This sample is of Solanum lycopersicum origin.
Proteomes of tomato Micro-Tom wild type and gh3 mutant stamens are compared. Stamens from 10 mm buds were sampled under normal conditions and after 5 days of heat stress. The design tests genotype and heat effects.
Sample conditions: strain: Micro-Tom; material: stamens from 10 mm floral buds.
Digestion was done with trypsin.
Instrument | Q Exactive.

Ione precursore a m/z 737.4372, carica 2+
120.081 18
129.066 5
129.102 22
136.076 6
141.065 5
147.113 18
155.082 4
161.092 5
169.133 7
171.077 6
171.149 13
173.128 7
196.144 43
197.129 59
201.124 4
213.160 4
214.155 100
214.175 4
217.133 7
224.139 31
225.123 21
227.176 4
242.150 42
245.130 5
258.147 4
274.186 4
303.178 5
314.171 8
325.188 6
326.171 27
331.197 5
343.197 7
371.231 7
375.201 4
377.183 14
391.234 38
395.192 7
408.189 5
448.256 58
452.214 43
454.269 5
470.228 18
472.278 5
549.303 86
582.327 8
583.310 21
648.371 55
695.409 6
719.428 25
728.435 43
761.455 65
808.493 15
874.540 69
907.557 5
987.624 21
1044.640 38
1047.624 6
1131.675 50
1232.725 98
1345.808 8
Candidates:
#1 QLTSGLLLVTGPFK (99%)
Molecular formula: C69H116N16O19 | Calculated mass: 1472.8603 Da | Matched intensity: 78% | Bond coverage: 12 of 13 | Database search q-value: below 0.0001 | From protein: Large ribosomal subunit protein uL6 N-terminal domain-containing protein (LOC101250600, A0A3Q7GMA5) | Protein's organism: Solanum lycopersicum | Measured neutral mass: 1472.860 Da
Peak assignments:
120.081 18 = imm. F
129.066 5 = none
129.102 22 = y1-H2O
136.076 6 = none
141.065 5 = none
147.113 18 = y1
155.082 4 = internal GP
161.092 5 = none
169.133 7 = none
171.077 6 = none
171.149 13 = none
173.128 7 = internal VT-CO
196.144 43 = none
197.129 59 = none
201.124 4 = internal VT
213.160 4 = internal LV
214.155 100 = a2
214.175 4 = none
217.133 7 = internal PF-CO
224.139 31 = b2-H2O
225.123 21 = b2-NH3
227.176 4 = internal LL
242.150 42 = b2
245.130 5 = internal PF
258.147 4 = internal SGL
274.186 4 = none
303.178 5 = none
314.171 8 = none
325.188 6 = b3-H2O
326.171 27 = b3-NH3
331.197 5 = none
343.197 7 = b3
371.231 7 = internal SGLL
375.201 4 = none
377.183 14 = none
391.234 38 = y3
395.192 7 = none
408.189 5 = none
448.256 58 = y4
452.214 43 = none
454.269 5 = none
470.228 18 = b5-NH3
472.278 5 = none
549.303 86 = y5
582.327 8 = b6-H2O
583.310 21 = b6-NH3
648.371 55 = y6
695.409 6 = b7-H2O
719.428 25 = none
728.435 43 = precursor-H2O++
761.455 65 = y7
808.493 15 = b8-H2O
874.540 69 = y8
907.557 5 = b9-H2O
987.624 21 = y9
1044.640 38 = y10
1047.624 6 = none
1131.675 50 = y11
1232.725 98 = y12
1345.808 8 = y13